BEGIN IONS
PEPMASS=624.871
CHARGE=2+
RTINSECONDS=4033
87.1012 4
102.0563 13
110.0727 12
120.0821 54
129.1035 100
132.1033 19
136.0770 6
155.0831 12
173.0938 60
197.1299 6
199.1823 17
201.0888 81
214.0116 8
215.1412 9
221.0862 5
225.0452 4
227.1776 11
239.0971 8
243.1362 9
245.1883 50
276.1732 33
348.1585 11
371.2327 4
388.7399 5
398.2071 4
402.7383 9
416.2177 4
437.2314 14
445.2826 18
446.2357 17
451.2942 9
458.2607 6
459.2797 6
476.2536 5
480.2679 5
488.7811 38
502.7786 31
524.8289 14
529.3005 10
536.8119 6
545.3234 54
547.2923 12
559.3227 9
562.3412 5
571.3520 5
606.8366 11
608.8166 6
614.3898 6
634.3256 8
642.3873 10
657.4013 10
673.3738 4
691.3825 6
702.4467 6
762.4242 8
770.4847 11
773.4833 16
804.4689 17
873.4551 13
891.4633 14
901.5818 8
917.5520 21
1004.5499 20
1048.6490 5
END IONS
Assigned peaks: 132.1033: y1 | 245.1883: y2 | 702.4467: y6 | 773.4833: y7 | 901.5818: y8 | 451.2942: y8^2 | 1048.6490: y9 | 524.8289: y9^2 | 201.0888: b2 | 348.1585: b3 | 476.2536: b4 | 547.2923: b5 | 634.3256: b6 | 762.4242: b7 | 891.4633: b8 | 446.2357: b8^2 | 1004.5499: b9 | 502.7786: b9^2 | 559.3227: b10^2 | 227.1776: y2-H2O | 873.4551: b8-H2O | 437.2314: b8-H2O^2 | 173.0938: a2 | 215.1412: int. EI-CO | 243.1362: int. EI | 276.1732: int. FK | 371.2327: int. KEI | 416.2177: int. ASKE | 458.2607: int. SKEI | 102.0563: imm. E | 120.0821: imm. F
Sequence: AEFKASKEILL, 99%
Modifications: none | Calculated mass: 1247.7125 Da | Intensity explained: 56% | Bond coverage: 9 of 10 | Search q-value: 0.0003 | From protein: Abnormal spindle-like microcephaly-associated protein (ASPM, Q8IZT6) | Neutral mass: 1247.727 Da

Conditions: The sample was prepared from Homo sapiens. The sample: strain: HAP1; material: cultured cells; extract: HLA class I immunopeptides (W6/32 immunoprecipitation). No protease was used to prepare these peptides. Spectra were recorded on Q Exactive HF using HCD fragmentation.